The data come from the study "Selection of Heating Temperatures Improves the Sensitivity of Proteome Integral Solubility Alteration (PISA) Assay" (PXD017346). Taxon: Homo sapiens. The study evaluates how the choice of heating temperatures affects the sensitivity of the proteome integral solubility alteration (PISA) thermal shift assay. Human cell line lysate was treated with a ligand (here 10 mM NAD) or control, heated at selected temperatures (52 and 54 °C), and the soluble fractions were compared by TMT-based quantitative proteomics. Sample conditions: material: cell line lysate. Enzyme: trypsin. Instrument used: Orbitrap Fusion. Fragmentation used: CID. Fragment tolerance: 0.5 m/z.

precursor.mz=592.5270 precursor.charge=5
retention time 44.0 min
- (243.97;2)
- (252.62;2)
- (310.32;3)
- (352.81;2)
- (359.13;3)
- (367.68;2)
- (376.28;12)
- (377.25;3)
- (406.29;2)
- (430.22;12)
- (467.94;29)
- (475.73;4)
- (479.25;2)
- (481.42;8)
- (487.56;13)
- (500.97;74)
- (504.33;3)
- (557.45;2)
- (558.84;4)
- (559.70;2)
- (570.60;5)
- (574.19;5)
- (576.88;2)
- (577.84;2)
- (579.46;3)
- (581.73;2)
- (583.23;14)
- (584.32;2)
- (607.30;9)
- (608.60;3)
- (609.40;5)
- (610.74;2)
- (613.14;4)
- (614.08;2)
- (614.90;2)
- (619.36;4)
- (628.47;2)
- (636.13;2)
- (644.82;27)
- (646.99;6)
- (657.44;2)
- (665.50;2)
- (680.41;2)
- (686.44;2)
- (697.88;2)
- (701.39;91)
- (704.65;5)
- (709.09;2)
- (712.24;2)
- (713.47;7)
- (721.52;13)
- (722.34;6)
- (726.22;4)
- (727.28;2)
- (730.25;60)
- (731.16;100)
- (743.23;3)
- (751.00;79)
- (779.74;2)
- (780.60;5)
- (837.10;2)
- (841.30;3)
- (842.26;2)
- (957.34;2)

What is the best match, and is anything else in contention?
1. (tmt)-RNIPPYFVALVPQEEELDDQK(tmt) (prob. 0.95)

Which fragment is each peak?
376.28 -> y_1; 504.33 -> y_2; 619.36 -> y_3; 310.32 -> y_3^2; 730.25 -> y_10^2; 644.82 -> b_9^2; 701.39 -> b_10^2; 721.52 -> y_10-H2O^2; 377.25 -> y_1+i